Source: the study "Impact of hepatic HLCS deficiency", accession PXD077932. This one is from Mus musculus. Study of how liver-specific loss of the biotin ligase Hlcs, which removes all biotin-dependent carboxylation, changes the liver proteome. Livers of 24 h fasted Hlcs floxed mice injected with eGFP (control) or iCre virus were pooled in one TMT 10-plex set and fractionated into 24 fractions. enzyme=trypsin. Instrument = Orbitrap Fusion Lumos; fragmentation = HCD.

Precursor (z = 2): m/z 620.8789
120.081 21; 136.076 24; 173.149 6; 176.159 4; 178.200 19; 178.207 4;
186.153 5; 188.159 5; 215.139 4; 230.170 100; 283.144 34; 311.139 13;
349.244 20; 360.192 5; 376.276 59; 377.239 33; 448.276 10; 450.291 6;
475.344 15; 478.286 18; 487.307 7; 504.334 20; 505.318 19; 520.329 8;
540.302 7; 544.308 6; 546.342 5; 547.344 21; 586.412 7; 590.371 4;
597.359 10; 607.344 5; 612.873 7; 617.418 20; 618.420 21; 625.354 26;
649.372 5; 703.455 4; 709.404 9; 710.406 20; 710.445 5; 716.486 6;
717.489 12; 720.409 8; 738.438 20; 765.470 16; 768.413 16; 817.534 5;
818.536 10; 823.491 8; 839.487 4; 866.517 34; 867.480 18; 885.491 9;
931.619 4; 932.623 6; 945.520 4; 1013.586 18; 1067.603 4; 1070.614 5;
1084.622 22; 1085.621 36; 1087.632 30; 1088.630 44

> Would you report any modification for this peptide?
Yes. Modification list: a TMT 6/10/11-plex tag on K8.

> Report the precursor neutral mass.
It comes to 1239.743 Da, via (m/z − 1.00728) × 2.

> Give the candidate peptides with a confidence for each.
1) FYLTVLQK[+229.1629], probability 99%

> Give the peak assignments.
120.081 (immonium F); 136.076 (immonium Y); 230.170 (tag ion); 283.144 (a2); 311.139 (b2); 376.276 (y1); 487.307 (y2-NH3); 504.334 (y2); 547.344 (y7++); 617.418 (y3); 716.486 (y4); 817.534 (y5)

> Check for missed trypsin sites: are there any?
It has none.

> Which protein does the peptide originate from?
Xanthine dehydrogenase/oxidase (Xdh, Q00519), residues 521 to 528.

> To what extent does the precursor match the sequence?
+0.2 ppm, based on a calculated m/z of 620.8788.

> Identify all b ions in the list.
b2.